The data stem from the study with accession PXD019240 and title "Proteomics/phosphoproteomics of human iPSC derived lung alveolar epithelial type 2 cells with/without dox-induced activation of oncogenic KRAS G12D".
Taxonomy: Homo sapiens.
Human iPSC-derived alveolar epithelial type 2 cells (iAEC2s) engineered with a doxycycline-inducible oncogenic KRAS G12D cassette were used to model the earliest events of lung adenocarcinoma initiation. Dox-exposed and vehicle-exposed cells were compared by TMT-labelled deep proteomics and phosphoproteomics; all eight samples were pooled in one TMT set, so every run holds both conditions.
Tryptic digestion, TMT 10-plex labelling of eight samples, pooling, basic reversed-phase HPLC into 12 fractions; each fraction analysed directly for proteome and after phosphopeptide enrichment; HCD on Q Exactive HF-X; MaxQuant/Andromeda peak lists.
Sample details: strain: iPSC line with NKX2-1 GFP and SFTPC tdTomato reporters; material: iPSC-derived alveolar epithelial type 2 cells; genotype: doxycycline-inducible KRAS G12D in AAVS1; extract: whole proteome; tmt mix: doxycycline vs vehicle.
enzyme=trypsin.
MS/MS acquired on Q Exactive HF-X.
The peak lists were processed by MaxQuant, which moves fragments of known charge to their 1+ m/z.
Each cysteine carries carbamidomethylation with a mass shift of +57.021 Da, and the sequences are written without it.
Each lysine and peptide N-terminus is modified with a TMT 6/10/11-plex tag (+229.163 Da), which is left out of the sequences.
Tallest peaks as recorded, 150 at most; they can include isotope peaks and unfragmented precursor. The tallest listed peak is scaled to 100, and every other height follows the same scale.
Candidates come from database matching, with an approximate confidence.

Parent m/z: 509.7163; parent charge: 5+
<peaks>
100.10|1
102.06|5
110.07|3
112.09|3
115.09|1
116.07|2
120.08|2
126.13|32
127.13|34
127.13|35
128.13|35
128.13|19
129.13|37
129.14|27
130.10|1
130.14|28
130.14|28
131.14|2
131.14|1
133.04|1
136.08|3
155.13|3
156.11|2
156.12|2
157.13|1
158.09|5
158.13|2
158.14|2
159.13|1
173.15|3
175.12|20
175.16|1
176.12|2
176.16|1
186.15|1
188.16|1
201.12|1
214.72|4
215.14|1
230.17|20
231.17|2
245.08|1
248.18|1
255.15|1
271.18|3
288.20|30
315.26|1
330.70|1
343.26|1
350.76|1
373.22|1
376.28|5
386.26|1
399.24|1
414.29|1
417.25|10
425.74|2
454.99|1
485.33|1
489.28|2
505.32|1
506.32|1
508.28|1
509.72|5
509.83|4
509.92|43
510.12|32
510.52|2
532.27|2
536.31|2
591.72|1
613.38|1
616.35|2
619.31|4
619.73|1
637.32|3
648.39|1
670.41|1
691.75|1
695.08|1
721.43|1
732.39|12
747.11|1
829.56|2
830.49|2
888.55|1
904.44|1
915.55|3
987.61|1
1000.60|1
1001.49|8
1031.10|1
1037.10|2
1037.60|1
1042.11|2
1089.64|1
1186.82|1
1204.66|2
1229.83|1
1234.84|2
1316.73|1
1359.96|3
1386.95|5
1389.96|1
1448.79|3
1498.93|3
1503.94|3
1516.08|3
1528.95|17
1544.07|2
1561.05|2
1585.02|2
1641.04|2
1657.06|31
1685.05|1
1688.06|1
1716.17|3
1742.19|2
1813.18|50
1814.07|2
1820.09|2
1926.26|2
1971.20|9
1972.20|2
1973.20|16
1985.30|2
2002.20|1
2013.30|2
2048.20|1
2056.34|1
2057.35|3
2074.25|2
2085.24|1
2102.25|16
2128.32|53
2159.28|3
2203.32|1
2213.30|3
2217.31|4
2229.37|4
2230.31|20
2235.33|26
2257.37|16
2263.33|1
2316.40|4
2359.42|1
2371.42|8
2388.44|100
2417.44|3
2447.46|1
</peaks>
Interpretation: LKEKKPGDLSDELR (confidence 0.99)
Modifications: only the fixed ones; Theoretical neutral mass: 2543.5458 Da; Organism: Homo sapiens; Measured neutral mass: 2543.545 Da
Identified fragments: 2128.32 = b11, 1813.18 = b8, 129.13 = reporter ion, 127.13 = reporter ion, 128.13 = reporter ion, 127.13 = reporter ion, 126.13 = reporter ion, 288.20 = y2, 130.14 = reporter ion, 130.14 = reporter ion, 129.14 = reporter ion, 230.17 = whole tag, 175.12 = y1, 128.13 = reporter ion, 2257.37 = b12, 732.39 = y6, 417.25 = y3, 1001.49 = y9, 158.09 = y1-NH3, 509.72 = precursor 5+, 102.06 = E immonium, 619.31 = y5, 2229.37 = a12, 1516.08 = a5, 112.09 = R-NH3 immonium, 271.18 = y2-NH3, 1926.26 = b9, 829.56 = b3, 1544.07 = b5, 131.14 = reporter ion, 532.27 = y4, 2013.30 = b10, 231.17 = whole tag iso1, 176.12 = y1 iso1, 1985.30 = a10, 343.26 = b1, 506.32 = precursor-NH3 5+, 399.24 = y3-H2O, 131.14 = reporter ion, 904.44 = y8, 315.26 = a1, 350.76 = b2 2+, 1186.82 = b4